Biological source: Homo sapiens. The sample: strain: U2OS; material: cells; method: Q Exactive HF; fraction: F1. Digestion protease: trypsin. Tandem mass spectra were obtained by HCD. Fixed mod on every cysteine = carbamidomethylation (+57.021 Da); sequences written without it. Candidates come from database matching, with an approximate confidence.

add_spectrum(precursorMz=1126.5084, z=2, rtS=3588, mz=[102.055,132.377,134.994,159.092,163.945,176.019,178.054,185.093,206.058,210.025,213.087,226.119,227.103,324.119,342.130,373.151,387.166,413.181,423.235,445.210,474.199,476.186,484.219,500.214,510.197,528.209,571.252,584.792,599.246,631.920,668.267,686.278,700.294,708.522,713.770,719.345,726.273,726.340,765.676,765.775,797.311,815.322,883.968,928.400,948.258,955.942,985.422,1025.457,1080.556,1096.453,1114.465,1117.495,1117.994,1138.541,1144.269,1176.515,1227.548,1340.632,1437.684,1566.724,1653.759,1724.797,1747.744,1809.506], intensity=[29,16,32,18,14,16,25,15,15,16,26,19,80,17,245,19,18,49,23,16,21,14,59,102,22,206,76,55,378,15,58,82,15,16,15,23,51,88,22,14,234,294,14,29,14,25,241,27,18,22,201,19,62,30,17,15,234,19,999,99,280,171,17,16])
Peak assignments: {"y3 +TFR": 423.235, "y6 +SSE": 726.340, "y8 +SD": 928.400, "y9 +G": 985.422, "y10 +E": 1114.465, "y11 +L": 1227.548, "y12 +I": 1340.632, "y13 +P": 1437.684, "y13^2": 719.345, "y14 +E": 1566.724, "y15 +S": 1653.759, "y16 +A": 1724.797, "y17^2 +W": 955.942, "b2 +DP": 213.087, "b3 +E": 342.130, "b4 +W": 528.209, "b5 +A": 599.246, "b6 +S": 686.278, "b7 +E": 815.322, "b9 +PI": 1025.457, "b10 +L": 1138.541, "y10-H2O": 1096.453, "b3-H2O": 324.119, "b4-H2O": 510.197, "b6-H2O": 668.267, "b7-H2O": 797.311, "a2": 185.093, "a4": 500.214, "a5": 571.252, "precursor-H2O^2": 1117.495, "precursor-NH3^2": 1117.994, "PE internal": 227.103, "EWA internal": 387.166, "PEW internal": 413.181, "EWAS internal": 474.199, "PEWA internal": 484.219, "PEWASE internal": 700.294, "E immonium": 102.055, "W immonium": 159.092}
Assignment: DPEWASEPILEGSDSSETFR, confident, 99%
Modifications: none
Elemental formula: C97H142N24O38
Calculated mass: 2250.9917 Da
Precursor error: +4.7 ppm
Bond coverage: 13 of 19
Measured neutral mass: 2251.002 Da
Residues whose order the peaks leave open: D1-P2, S13-D14, S15-E17, T18-R20